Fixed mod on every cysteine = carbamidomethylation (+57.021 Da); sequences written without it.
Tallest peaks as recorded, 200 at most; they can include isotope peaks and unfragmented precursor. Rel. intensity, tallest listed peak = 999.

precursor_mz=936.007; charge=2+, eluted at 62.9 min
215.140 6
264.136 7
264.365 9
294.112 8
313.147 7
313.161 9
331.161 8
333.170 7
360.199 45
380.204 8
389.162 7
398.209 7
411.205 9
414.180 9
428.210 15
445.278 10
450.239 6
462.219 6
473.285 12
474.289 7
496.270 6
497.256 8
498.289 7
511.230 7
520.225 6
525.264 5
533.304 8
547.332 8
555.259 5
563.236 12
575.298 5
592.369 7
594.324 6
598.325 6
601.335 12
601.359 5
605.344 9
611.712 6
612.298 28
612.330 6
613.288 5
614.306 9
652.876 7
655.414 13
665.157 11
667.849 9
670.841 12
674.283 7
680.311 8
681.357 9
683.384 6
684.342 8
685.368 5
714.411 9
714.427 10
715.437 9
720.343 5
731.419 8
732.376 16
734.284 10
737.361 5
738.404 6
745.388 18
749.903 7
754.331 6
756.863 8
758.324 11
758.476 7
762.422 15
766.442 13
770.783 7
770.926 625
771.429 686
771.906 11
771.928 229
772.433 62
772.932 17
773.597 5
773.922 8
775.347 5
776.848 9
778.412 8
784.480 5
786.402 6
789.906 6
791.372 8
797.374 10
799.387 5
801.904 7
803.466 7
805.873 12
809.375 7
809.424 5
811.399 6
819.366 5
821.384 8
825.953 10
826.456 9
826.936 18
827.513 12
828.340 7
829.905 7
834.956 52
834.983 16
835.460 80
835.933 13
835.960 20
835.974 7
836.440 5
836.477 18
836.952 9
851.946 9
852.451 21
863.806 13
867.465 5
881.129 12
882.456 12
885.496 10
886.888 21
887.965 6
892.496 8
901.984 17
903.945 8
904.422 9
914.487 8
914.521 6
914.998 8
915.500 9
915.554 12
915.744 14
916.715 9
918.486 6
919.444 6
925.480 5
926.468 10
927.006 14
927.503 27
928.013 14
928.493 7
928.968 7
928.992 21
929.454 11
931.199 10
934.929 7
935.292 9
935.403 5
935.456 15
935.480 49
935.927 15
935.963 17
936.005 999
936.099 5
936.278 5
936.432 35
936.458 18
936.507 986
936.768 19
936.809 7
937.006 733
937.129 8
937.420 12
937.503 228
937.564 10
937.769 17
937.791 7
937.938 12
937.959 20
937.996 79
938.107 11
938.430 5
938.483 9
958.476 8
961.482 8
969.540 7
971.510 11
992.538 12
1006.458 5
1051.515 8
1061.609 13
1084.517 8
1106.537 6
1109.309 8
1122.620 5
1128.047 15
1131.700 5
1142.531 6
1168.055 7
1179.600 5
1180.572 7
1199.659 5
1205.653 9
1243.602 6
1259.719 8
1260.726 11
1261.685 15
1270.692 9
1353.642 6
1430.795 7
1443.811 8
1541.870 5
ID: TTQPPSPTFSLLQIGQR
Probability: 99%
Mods: none; Elemental formula: C83H135N23O26; Matched intensity: 46%; Protein: Calcium-activated chloride channel regulator 1 (CLCA1, F1MGZ5); Protein positions: 289-305; Taxon: Bos taurus; Precursor neutral mass: 1869.999 Da; Cleavage: one end was not made by the enzyme
Fragment matches: 313.147 (b3-H2O+); 331.161 (b3+); 360.199 (y3+); 428.210 (b4+); 473.285 (y4+); 474.289 (y4+ M+1); 525.264 (b5+); 601.335 (y5+); 612.298 (b6+); 714.427 (y6+); 715.437 (y6+ M+1); 762.422 (y14-NH3++); 770.926 (y14++); 771.429 (y14++ M+1); 771.928 (y14++ M+2); 772.433 (y14++ M+3); 825.953 (y15-H2O++); 826.456 (y15-H2O++ M+1); 827.513 (y7+); 834.956 (y15++); 835.460 (y15++ M+1); 835.960 (y15++ M+2); 885.496 (y16++); 927.006 (p-H2O++); 927.503 (p-NH3++); 928.013 (p-NH3++ M+1); 936.005 (p++); 1061.609 (y9+); 1259.719 (y11+); 1260.726 (y11+ M+1); 1270.692 (b12+); 1443.811 (y13+)

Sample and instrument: The sample material stems from Bos taurus. The study examines the gut microbiome of a herd of rewilded cattle foraging on forest plants, grasses and seaweeds, using metagenomics, metaproteomics and plant DNA sequencing. Faecal samples from one collection period were analysed by metaproteomics to see which forages are digested and how microbial functions look. Experimental condition: material: feces; setting: rewilded free-ranging herd, forest and coastal foraging; extract: microbial cell protein, in-gel tryptic digest. Protease: trypsin. Which instrument? timsTOF Pro.